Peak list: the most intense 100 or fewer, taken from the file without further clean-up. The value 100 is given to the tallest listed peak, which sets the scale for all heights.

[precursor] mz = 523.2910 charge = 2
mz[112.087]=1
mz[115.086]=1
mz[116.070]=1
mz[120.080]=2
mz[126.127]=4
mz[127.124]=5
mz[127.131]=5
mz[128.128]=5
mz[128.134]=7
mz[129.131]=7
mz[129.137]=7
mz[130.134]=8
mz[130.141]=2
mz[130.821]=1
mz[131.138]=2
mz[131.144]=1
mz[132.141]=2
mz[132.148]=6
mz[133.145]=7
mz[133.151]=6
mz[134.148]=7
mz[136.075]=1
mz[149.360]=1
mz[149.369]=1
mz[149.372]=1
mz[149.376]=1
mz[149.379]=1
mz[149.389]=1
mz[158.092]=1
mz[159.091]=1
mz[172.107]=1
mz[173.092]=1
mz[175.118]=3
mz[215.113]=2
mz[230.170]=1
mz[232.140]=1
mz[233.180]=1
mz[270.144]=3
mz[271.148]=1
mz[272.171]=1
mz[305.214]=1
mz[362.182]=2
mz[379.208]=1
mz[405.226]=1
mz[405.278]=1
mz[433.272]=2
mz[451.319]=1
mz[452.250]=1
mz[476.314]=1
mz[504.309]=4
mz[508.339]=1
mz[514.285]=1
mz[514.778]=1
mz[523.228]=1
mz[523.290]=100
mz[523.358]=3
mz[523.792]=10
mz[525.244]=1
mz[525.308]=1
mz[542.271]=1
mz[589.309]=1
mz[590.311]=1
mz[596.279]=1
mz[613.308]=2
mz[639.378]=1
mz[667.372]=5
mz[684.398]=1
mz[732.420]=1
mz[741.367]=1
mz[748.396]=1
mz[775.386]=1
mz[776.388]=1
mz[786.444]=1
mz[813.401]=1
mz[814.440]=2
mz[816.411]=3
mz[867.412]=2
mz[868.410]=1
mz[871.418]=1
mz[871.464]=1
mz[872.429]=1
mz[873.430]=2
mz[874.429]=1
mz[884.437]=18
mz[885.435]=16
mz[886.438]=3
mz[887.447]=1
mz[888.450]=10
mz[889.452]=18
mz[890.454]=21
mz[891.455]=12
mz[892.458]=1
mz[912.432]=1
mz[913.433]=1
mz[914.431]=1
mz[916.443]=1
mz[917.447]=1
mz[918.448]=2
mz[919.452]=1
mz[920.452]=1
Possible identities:
#1 (+304.21)-GAAYGFR: 0.35
#2 (+304.21)-GAAYFGR: 0.35
Annotation (best match):
m/z 523.290: precursor++
m/z 523.792: precursor++ isotope
m/z 130.134: reporter
m/z 134.148: reporter
m/z 128.134: reporter
m/z 129.137: reporter
m/z 129.131: reporter
m/z 133.145: reporter
m/z 133.151: reporter
m/z 132.148: reporter
m/z 667.372: b4
m/z 127.131: reporter
m/z 127.124: reporter
m/z 128.128: reporter
m/z 126.127: reporter
m/z 504.309: b3
m/z 175.118: y1
m/z 433.272: b2
m/z 130.141: reporter
m/z 613.308: y5
m/z 131.138: reporter
m/z 120.080: Imm-F
m/z 362.182: y3-NH3
m/z 132.141: reporter
m/z 131.144: reporter
m/z 136.075: Imm-Y
m/z 158.092: y1-NH3
m/z 871.464: b6
m/z 639.378: a4
m/z 514.285: precursor-H2O++
m/z 542.271: y4
m/z 305.214: tag ion
m/z 525.244: y4-NH3
m/z 379.208: y3
m/z 405.278: a2
m/z 112.087: Imm-R-NH3
m/z 596.279: y5-NH3
m/z 514.778: precursor-NH3++
m/z 476.314: a3

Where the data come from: Species: Homo sapiens. Enzyme: trypsin. The mass spectrometer used was Orbitrap Fusion Lumos, with HCD as the fragmentation method.